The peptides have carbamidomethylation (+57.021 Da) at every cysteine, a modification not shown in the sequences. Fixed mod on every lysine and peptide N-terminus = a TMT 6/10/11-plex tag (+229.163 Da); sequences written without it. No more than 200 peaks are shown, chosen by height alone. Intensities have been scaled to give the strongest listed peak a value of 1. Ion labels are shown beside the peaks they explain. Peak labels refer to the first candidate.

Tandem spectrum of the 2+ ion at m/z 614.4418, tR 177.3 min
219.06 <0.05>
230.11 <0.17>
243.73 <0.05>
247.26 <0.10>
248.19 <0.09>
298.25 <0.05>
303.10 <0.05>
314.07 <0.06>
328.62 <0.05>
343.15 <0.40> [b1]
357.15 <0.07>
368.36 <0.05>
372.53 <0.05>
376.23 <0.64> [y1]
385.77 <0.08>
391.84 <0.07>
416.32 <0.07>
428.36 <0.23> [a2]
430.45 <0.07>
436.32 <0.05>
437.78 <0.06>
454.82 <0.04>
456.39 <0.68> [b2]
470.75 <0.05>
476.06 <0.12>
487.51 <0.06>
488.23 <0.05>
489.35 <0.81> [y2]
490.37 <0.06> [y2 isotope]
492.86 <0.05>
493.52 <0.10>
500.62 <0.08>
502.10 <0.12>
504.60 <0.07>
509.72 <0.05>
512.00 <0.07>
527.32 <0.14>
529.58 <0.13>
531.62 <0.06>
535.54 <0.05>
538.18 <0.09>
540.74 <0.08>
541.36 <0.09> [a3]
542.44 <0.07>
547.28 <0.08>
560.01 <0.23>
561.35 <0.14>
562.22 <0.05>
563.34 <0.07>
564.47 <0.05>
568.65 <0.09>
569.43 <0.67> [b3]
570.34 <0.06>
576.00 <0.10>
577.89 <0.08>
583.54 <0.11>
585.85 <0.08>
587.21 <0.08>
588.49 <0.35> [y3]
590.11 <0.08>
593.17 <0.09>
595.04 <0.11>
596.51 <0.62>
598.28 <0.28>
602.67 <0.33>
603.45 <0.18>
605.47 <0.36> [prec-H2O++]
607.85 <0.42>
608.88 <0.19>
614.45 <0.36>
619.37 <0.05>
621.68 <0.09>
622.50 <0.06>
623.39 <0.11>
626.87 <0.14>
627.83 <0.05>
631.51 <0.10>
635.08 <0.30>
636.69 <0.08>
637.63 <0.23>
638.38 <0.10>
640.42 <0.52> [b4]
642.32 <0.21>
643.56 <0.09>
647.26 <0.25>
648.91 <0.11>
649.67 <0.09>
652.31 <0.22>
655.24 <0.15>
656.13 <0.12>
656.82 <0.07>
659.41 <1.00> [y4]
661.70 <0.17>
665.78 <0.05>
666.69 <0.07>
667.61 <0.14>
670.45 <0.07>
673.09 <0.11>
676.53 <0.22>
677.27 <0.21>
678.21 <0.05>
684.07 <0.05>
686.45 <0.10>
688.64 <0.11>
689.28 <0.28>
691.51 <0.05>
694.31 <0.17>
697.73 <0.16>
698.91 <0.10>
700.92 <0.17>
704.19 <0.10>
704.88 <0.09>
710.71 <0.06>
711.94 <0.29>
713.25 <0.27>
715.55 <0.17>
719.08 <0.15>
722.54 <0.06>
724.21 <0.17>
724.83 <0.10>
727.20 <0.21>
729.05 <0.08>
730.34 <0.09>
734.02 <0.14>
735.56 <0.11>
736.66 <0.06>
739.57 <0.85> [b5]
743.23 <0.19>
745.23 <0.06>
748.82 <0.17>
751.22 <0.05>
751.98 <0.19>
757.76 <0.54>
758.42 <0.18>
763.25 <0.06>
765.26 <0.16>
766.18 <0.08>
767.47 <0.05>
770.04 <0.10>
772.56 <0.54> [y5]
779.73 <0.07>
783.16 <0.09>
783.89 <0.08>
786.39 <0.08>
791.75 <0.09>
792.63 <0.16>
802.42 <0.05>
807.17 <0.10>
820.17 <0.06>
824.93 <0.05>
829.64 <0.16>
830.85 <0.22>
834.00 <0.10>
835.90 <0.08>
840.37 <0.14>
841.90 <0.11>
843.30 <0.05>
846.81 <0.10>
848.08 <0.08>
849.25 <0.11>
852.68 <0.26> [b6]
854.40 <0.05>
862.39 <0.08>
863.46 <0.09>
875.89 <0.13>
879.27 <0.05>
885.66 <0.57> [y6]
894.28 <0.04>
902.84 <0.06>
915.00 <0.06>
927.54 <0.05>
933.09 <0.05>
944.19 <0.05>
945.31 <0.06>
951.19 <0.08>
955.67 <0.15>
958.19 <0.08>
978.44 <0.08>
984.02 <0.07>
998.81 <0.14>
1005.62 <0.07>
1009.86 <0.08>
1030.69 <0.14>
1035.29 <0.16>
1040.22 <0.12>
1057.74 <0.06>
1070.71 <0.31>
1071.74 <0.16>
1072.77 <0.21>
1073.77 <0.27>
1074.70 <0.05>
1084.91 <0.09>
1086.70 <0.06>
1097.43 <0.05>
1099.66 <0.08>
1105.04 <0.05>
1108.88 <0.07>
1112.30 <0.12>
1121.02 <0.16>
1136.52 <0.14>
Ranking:
* ILIAVLK, probability 0.50
* LLLAVLK, probability 0.50

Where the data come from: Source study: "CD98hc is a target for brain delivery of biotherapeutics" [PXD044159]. The material is from Homo sapiens. The peptides result from digestion with trypsin. MS/MS on Orbitrap Fusion, fragmentation by CID. The fragment scans are low resolution (about ±0.5 m/z).